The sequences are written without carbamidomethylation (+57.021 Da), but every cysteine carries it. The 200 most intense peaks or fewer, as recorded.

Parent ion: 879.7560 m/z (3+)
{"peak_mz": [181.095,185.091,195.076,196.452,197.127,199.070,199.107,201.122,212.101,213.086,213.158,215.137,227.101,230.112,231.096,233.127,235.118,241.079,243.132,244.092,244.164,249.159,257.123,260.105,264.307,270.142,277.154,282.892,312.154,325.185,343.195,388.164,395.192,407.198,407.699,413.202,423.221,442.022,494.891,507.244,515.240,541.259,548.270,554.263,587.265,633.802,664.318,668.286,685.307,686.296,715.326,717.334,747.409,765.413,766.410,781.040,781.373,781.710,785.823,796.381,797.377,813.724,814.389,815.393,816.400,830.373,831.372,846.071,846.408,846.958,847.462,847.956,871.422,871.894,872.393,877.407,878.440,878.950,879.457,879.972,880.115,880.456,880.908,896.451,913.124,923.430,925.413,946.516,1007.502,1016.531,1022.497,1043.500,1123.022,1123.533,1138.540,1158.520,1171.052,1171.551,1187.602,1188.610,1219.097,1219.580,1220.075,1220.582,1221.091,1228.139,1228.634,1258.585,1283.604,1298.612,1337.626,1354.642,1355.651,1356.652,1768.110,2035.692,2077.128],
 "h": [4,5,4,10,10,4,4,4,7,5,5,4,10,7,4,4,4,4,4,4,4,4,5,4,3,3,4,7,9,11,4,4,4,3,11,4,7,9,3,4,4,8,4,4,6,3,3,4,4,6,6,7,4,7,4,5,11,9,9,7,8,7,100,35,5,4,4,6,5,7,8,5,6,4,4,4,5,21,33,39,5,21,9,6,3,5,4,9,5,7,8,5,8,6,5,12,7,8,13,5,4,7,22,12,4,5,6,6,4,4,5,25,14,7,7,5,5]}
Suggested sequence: QTLPEPVMMQQPVDTQPPSQEEK
Estimated probability: 90%
Mods: none; Theoretical neutral mass: 2636.2462 Da; Precursor mass error: -0.0 ppm; Bond coverage: 9 of 22; Organism: Sparus aurata; Measured neutral mass: 2636.246 Da
Fragment matches:
internal-PS: 185.091
internal-PV: 197.127
internal-PE-28: 199.107
b2-18: 212.101
b2-17: 213.086
internal-TL: 215.137
internal-PE: 227.101
b2: 230.112
internal-QQ: 257.123
internal-MQ: 260.105
internal-PVD: 312.154
b3-18: 325.185
b3: 343.195
internal-MQQ: 388.164
y7^2: 407.699
internal-PVDT: 413.202
b4-17: 423.221
y4-18: 515.240
internal-PVDTQ: 541.259
internal-PEPVM: 554.263
internal-PVMMQ: 587.265
internal-PPSQEE: 668.286
internal-PVMMQQ: 715.326
y6: 717.334
b7: 765.413
b7 iso1: 766.410
y7-18: 796.381
y7: 814.389
y7 iso1: 815.393
y7 iso2: 816.400
b8: 896.451
y8-17: 925.413
y9: 1043.500
y10: 1158.520
b11: 1283.604
y12-17: 1337.626
y12: 1354.642
y12 iso1: 1355.651
y12 iso2: 1356.652

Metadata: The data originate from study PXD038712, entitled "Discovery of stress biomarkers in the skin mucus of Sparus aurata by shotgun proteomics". Species sampled: Sparus aurata. The sample: material: skin mucus; treatment: repeated net-handling. Proteins were digested with trypsin. Analysis was carried out on Q Exactive.